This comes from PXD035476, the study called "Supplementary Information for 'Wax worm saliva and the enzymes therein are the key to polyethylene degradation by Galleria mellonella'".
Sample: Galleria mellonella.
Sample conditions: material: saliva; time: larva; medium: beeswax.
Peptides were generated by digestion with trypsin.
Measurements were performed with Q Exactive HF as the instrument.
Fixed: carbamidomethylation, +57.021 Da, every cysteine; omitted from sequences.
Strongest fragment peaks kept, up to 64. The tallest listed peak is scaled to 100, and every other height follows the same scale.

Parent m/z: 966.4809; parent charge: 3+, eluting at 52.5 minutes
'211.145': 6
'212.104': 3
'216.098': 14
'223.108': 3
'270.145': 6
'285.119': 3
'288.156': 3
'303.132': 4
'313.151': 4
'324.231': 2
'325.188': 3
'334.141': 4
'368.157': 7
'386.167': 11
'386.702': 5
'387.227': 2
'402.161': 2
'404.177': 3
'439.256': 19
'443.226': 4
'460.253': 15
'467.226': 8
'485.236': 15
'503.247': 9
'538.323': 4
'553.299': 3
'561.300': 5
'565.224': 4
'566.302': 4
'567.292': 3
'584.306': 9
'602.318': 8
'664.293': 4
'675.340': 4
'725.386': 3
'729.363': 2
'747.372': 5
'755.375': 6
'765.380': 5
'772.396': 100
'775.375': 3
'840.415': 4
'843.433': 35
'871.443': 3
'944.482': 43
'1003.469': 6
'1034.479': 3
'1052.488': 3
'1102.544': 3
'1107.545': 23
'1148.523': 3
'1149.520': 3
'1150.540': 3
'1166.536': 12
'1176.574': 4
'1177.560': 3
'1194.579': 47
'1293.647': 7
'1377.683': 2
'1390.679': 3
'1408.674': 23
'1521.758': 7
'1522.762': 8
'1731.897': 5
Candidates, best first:
  SQSTVVYSEANPLIDVSYTAPNTPTSR	99%
Modifications: none | Precursor mass error: +4.1 ppm | Matched intensity: 88% | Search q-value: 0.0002
Peak identities: 211.145 = int(PL) | 212.104 = int(NP) | 216.098 = b2 | 270.145 = int(TAP) | 285.119 = b3-H2O | 288.156 = int(STV) | 303.132 = b3 | 313.151 = int(PNT) | 324.231 = int(PLI) | 325.188 = int(NPL) | 386.167 = b4-H2O | 386.702 = y7^2 | 387.227 = int(STVV) | 402.161 = int(SEAN) | 404.177 = b4 | 439.256 = int(PLID) | 443.226 = y4-NH3 | 460.253 = y4 | 485.236 = b5-H2O | 503.247 = b5 | 538.323 = int(PLIDV) | 561.300 = y5 | 584.306 = b6-H2O | 602.318 = b6 | 675.340 = y6 | 747.372 = b7-H2O | 755.375 = y7-NH3 | 765.380 = b7 | 772.396 = y7 | 843.433 = y8 | 944.482 = y9 | 1034.479 = b10-H2O | 1052.488 = b10 | 1107.545 = y10 | 1148.523 = b11-H2O | 1149.520 = b11-H2O isotope | 1166.536 = b11 | 1176.574 = y11-H2O | 1177.560 = y11-NH3 | 1194.579 = y11 | 1293.647 = y12 | 1408.674 = y13 | 1521.758 = y14 | 1522.762 = y14 isotope | 1731.897 = y16